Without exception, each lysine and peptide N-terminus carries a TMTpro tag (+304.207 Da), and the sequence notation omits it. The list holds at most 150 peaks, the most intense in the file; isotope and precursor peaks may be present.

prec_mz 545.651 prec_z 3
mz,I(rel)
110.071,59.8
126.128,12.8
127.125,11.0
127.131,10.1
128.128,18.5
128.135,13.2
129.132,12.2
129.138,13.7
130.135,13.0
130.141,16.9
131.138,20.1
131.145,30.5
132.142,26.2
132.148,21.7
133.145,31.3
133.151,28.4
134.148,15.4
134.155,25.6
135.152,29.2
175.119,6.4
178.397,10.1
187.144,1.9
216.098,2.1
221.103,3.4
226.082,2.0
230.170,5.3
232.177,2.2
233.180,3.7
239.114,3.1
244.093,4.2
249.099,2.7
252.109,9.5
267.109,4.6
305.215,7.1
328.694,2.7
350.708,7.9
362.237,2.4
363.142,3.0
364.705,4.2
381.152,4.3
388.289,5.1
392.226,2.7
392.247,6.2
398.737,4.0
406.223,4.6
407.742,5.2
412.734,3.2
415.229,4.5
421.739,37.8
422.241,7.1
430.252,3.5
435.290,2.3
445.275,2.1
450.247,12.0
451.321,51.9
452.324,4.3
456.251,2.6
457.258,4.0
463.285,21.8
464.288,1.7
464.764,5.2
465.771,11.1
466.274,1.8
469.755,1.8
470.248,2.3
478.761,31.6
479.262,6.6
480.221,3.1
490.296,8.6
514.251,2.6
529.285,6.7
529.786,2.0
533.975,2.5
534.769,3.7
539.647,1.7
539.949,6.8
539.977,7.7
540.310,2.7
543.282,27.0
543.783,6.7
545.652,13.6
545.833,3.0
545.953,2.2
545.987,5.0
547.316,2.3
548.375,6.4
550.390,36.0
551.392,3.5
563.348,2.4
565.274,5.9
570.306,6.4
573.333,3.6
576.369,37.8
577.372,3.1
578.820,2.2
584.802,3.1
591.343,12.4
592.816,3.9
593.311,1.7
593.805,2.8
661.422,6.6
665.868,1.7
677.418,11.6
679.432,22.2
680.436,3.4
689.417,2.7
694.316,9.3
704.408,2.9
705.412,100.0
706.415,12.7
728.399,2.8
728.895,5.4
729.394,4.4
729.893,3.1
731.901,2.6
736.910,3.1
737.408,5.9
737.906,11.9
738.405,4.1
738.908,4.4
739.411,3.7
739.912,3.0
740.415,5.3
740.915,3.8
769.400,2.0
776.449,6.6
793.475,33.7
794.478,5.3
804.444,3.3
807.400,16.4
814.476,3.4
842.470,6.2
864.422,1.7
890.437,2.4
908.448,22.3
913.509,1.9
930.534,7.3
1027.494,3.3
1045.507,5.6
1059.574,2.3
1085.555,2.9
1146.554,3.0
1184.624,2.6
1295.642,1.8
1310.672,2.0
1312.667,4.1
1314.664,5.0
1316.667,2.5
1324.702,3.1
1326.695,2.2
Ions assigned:
y1 +K 451.321
y2 +V 550.390
y3 +E 679.432
y4 +N 793.475
y5 +H 930.534
y5^2+ 465.771
y6 +E 1059.574
b1 +S 392.247
b2 +A 463.285
b3 +L 576.369
b4 +E 705.412
b5 +H 842.470
b5^2+ 421.739
b6^2+ +N 478.761
b7 +E 1085.555
b7^2+ 543.282
b8 +V 1184.624
b8^2+ 592.816
y3-H2O 661.422
y4-NH3 776.449
y5-NH3 913.509
y5-NH3^2+ 457.258
b2-H2O 445.275
b5-H2O^2+ 412.734
b6-H2O^2+ 469.755
b6-NH3^2+ 470.248
b7-NH3^2+ 534.769
a2 435.290
a3 548.375
a4 677.418
a5 814.476
precursor-H2O^3+ 539.647
precursor-NH3^3+ 539.977
precursor^3+ 545.652
int. NE-CO 216.098
int. NE-H2O 226.082
int. EH-CO 239.114
int. NE 244.093
int. EH-H2O 249.099
int. HN 252.109
int. EH 267.109
int. EHN-H2O 363.142
int. EHN 381.152
int. HNEV 480.221
immonium H 110.071
whole tag 305.215
reporter 126.128
reporter 127.125
reporter 127.131
reporter 128.128
reporter 128.135
reporter 129.132
reporter 129.138
reporter 130.135
reporter 130.141
reporter 131.138
reporter 131.145
reporter 132.142
reporter 132.148
reporter 133.145
reporter 133.151
reporter 134.148
reporter 134.155
reporter 135.152
b5^2+ isotope 422.241
y1 isotope 452.324
b2 isotope 464.288
y5^2+ isotope 466.274
b6^2+ isotope 479.262
precursor-NH3^3+ isotope 540.310
b7^2+ isotope 543.783
precursor^3+ isotope 545.987
y2 isotope 551.392
b3 isotope 577.372
y3 isotope 680.436
b4 isotope 706.415
y4 isotope 794.478
Proposed sequence: SALEHNEVK
Confidence: 0.99
Other contenders: nothing close
Monoisotopic mass: 1633.9285 Da
Backbone bonds with an ion: 8 of 8
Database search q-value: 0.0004
Protein match: SRP-independent targeting protein 3 (PHO88, P38264)
Order not fixed by the main ion series: none

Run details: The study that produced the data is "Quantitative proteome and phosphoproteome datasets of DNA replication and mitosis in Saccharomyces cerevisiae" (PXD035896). The sample comes from Saccharomyces cerevisiae. Recorded for this sample: strain: W303; material: cells; genotype: wild type; medium: YEPD (yeast extract, peptone, glucose); method: TMT isobaric labelling. Proteins were subjected to digestion with trypsin. Fragmentation used: HCD.